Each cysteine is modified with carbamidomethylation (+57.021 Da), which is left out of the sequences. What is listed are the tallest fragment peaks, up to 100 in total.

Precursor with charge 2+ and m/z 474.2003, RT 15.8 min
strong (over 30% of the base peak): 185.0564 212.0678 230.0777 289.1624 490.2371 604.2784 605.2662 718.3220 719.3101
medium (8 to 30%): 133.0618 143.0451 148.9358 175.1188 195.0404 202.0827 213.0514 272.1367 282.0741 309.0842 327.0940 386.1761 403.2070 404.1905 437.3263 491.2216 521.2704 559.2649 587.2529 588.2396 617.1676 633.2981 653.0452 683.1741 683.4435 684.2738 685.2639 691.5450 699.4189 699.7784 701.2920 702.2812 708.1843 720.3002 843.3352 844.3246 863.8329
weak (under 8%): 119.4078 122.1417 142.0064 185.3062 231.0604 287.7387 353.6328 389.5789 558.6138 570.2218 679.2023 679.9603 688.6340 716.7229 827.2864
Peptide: DNNNSNNR, 0.99
Formula: C33H54N16O17
Theoretical neutral mass: 946.3853 Da
From protein: Heterogeneous nuclear ribonucleoprotein U-like protein 1 (HNRNPUL1, Q9BUJ2)
Position in protein: 678-685
Peak annotations:
175.1188,y1
289.1624,y2
403.2070,y3
490.2371,y4
604.2784,y5
718.3220,y6
230.0777,b2
272.1367,y2-NH3
386.1761,y3-NH3
587.2529,y5-NH3
701.2920,y6-NH3
212.0678,b2-H2O
213.0514,b2-NH3
327.0940,b3-NH3
202.0827,a2

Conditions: Sample from Homo sapiens. Conditions of this sample: strain: Kit225; material: T-cells; silac mix: unstimulated (light), IL-2 5 min (medium), IL-15 5 min (heavy); method: triple SILAC, Q Exactive; extract: phosphotyrosine immunoprecipitation, TiO2 phosphopeptide enrichment. Proteolytic enzyme: trypsin. Fragment ions were generated by HCD.